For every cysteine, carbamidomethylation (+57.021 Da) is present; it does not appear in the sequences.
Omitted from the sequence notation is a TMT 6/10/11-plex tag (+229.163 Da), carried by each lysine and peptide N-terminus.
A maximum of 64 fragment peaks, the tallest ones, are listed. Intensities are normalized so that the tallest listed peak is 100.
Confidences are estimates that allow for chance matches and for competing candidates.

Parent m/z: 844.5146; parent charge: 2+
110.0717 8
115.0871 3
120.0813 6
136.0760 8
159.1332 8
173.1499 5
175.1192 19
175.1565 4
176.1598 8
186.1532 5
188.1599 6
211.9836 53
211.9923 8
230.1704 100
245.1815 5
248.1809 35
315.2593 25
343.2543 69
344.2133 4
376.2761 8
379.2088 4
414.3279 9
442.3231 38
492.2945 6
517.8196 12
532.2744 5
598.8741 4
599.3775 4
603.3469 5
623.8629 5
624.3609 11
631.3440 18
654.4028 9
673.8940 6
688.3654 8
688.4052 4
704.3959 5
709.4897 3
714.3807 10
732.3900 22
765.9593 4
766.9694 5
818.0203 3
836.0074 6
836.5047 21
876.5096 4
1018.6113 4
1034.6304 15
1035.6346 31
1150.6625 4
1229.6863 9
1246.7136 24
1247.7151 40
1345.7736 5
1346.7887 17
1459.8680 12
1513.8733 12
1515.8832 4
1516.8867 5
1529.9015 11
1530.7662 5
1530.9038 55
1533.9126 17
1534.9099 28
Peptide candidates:
1) LVPDKANLGFR - 99%
Formula: C72[13C]8H132N18[15N]2O19
Calculated mass: 1687.0187 Da
Error: -2.4 ppm
Bonds covered: 6 of 10
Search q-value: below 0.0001
Observed mass: 1687.015 Da
Peak annotations:
110.0717 8 n/a
115.0871 3 n/a
120.0813 6 immonium F
136.0760 8 n/a
159.1332 8 n/a
173.1499 5 n/a
175.1192 19 y1
175.1565 4 n/a
176.1598 8 n/a
186.1532 5 n/a
188.1599 6 n/a
211.9836 53 n/a
211.9923 8 n/a
230.1704 100 whole tag
245.1815 5 n/a
248.1809 35 n/a
315.2593 25 a1
343.2543 69 b1
344.2133 4 n/a
376.2761 8 n/a
379.2088 4 y3
414.3279 9 a2
442.3231 38 b2
492.2945 6 y4
517.8196 12 y7(2+)
532.2744 5 n/a
598.8741 4 b7(2+)
599.3775 4 b7(2+) iso1
603.3469 5 n/a
623.8629 5 y9(2+)
624.3609 11 n/a
631.3440 18 n/a
654.4028 9 b4
673.8940 6 n/a
688.3654 8 n/a
688.4052 4 n/a
704.3959 5 n/a
709.4897 3 n/a
714.3807 10 n/a
732.3900 22 n/a
765.9593 4 n/a
766.9694 5 n/a
818.0203 3 n/a
836.0074 6 precursor-NH3(2+)
836.5047 21 n/a
876.5096 4 n/a
1018.6113 4 n/a
1034.6304 15 y7
1035.6346 31 n/a
1150.6625 4 n/a
1229.6863 9 y9-NH3
1246.7136 24 y9
1247.7151 40 n/a
1345.7736 5 y10
1346.7887 17 n/a
1459.8680 12 n/a
1513.8733 12 n/a
1515.8832 4 n/a
1516.8867 5 n/a
1529.9015 11 n/a
1530.7662 5 n/a
1530.9038 55 n/a
1533.9126 17 n/a
1534.9099 28 n/a

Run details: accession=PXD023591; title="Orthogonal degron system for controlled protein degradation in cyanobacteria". In terms of species, the sample is from Synechococcus elongatus PCC 7942 = FACHB-805. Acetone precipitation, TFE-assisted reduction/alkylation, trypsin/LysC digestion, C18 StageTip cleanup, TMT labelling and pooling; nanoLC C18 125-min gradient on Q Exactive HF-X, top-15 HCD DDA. The sample: strain: PCC 7942; method: TMT labelling, nanoLC-MS/MS Q Exactive HF-X, HCD DDA; mixed conditions: uninduced, 2 h induced, 4 h induced degron system (3 replicates each). The digestion used trypsin.